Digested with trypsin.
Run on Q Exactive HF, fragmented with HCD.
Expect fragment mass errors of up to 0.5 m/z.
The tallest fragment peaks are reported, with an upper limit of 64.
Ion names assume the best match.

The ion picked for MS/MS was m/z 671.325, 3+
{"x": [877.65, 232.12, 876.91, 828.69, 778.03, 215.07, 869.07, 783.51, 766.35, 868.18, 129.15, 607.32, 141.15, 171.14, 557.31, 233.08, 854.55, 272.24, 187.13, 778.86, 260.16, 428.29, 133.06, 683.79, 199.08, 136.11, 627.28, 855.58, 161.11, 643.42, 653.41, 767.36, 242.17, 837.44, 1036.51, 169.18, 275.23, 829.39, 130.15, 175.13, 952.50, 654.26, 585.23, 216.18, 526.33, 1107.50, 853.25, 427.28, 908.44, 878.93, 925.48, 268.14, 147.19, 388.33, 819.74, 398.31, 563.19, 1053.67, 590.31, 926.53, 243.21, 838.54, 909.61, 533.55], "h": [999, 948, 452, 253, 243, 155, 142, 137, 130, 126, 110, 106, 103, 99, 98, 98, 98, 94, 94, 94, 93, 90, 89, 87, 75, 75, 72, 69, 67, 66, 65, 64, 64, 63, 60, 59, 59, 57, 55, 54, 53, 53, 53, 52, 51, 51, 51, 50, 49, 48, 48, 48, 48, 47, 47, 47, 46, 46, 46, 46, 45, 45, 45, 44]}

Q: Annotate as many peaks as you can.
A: 175.13 = y1, 272.24 = y2, 428.29 = y3, 557.31 = y4, 783.51 = y6, 854.55 = y7, 925.48 = y8, 1053.67 = y9, 683.79 = y12++, 778.03 = y14++, 828.69 = y15++, 876.91 = y16++, 260.16 = b2, 766.35 = y6-NH3, 837.44 = y7-NH3, 868.18 = y16-H2O++, 242.17 = b2-H2O, 133.06 = a1, 232.12 = a2, 767.36 = y6-NH3 13C, 855.58 = y7 13C

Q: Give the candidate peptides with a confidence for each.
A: C(+57.02)VPTSTNQAQAAPEERPR
Match probability: 99%

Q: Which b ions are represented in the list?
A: b2.

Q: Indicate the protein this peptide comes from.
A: Nuclear receptor subfamily 0 group B member 1 (NR0B1, P51843), residues 215 to 232.

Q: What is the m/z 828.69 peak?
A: Peak at m/z 828.69, assigned y15++: the last 15 residues (TSTNQAQAAPEERPR), charge 2+.